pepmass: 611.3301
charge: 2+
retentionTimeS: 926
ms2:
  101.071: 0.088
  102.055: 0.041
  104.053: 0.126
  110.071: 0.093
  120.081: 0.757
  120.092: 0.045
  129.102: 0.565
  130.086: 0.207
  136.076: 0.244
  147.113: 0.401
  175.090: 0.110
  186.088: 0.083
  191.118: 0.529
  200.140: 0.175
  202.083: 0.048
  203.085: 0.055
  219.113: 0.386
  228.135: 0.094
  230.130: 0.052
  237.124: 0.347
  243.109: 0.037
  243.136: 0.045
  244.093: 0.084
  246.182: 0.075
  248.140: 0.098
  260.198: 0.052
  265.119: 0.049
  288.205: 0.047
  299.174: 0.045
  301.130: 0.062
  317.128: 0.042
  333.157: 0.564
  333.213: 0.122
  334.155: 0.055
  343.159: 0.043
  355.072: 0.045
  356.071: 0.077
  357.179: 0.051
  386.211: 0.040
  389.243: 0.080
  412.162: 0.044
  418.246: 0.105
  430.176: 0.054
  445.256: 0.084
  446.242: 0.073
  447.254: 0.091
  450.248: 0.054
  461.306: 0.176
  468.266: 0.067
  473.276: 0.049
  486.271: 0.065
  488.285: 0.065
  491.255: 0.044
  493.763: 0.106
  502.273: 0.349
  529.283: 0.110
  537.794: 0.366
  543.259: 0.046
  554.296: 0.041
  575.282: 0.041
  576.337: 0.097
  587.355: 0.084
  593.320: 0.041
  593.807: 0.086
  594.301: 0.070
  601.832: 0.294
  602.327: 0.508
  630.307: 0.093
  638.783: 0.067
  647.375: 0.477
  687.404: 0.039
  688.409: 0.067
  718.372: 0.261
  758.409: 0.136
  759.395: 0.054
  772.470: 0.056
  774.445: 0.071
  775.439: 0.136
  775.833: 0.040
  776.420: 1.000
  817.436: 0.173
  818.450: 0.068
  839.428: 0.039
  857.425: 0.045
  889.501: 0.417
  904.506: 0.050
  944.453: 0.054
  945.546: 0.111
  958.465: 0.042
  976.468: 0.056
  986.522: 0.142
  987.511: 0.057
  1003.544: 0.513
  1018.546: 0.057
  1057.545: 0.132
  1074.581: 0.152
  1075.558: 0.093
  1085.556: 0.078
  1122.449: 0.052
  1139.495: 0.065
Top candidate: FANLEADKSVK [99%]
PTMs: none
Mass error: +4.5 ppm
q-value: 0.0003
Species: Cellulophaga lytica
Observed mass: 1220.646 Da
Cleavage: one end was not made by the enzyme
Residues the ladder does not order: none
Marked peaks:
m/z 102.055: Imm-E
m/z 120.081: Imm-F
m/z 129.102: y1-H2O
m/z 130.086: y1-NH3
m/z 147.113: y1
m/z 186.088: int. AN
m/z 191.118: a2
m/z 200.140: int. NL-CO
m/z 219.113: b2
m/z 228.135: int. NL
m/z 243.136: int. LE
m/z 246.182: y2
m/z 299.174: int. ANL
m/z 333.157: b3
m/z 333.213: y3
m/z 357.179: int. NLE
m/z 418.246: a4
m/z 445.256: y8^2
m/z 446.242: b4
m/z 461.306: y4
m/z 493.763: y9-NH3^2
m/z 502.273: y9^2
m/z 529.283: y10-NH3^2
m/z 537.794: y10^2
m/z 575.282: b5
m/z 576.337: y5
m/z 602.327: parent-H2O^2
m/z 647.375: y6
m/z 758.409: y7-H2O
m/z 759.395: y7-NH3
m/z 776.420: y7
m/z 889.501: y8
m/z 958.465: b9-H2O
m/z 976.468: b9
m/z 986.522: y9-NH3
m/z 1003.544: y9
m/z 1057.545: b10-H2O
m/z 1074.581: y10
m/z 1075.558: b10

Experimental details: Organisms in this study: Cellulophaga lytica and Pseudosulfitobacter pseudonitzschiae. Proteolytic enzyme: trypsin. The instrument was Orbitrap Exploris 480, and the fragmentation method was HCD.